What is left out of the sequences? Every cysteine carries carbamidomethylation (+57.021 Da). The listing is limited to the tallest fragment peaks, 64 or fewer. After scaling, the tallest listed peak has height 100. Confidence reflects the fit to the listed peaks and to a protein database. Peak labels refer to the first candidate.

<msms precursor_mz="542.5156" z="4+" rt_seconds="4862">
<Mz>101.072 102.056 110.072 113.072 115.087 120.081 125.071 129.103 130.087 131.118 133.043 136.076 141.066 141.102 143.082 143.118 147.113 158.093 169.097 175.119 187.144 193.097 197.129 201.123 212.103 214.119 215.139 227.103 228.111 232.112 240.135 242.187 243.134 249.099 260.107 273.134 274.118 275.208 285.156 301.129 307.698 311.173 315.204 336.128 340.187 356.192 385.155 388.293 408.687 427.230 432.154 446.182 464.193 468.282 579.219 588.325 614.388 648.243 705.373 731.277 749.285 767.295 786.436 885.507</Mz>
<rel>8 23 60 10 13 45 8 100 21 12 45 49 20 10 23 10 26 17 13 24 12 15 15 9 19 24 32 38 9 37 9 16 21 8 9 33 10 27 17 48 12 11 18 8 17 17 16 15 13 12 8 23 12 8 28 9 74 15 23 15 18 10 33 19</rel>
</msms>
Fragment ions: 147.113 -> y1+, 275.208 -> y2+, 388.293 -> y3+, 614.388 -> y5+, 307.698 -> y5++, 786.436 -> y7+, 885.507 -> y8+, 301.129 -> b2+, 464.193 -> b3+, 579.219 -> b4+, 767.295 -> b6+, 129.103 -> y1-H2O+, 130.087 -> y1-NH3+, 446.182 -> b3-H2O+, 648.243 -> b5-H2O+, 749.285 -> b6-H2O+, 273.134 -> a2+, 340.187 -> int(PEI), 432.154 -> int(CVGD), 468.282 -> int(PEIK), 102.056 -> imm E, 110.072 -> imm H, 133.043 -> imm C(cam), 136.076 -> imm Y
Best hit: HYYDSTIELCVGDPEIKK [99%]
Mods: only the fixed ones
Molecular formula: C96H147N23O32S
Calculated monoisotopic mass: 2166.0303 Da
Share of listed intensity explained: 53%
Cleavages seen: 10 of 17
Protein's organism: Homo sapiens

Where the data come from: Species of origin: Homo sapiens. The sample: material: peripheral blood mononuclear cells; treatment: inflammatory stimulation; extract: nuclear proteins; method: Q Exactive LC-MS/MS. The digesting enzyme was trypsin. The spectra were recorded with HCD fragmentation.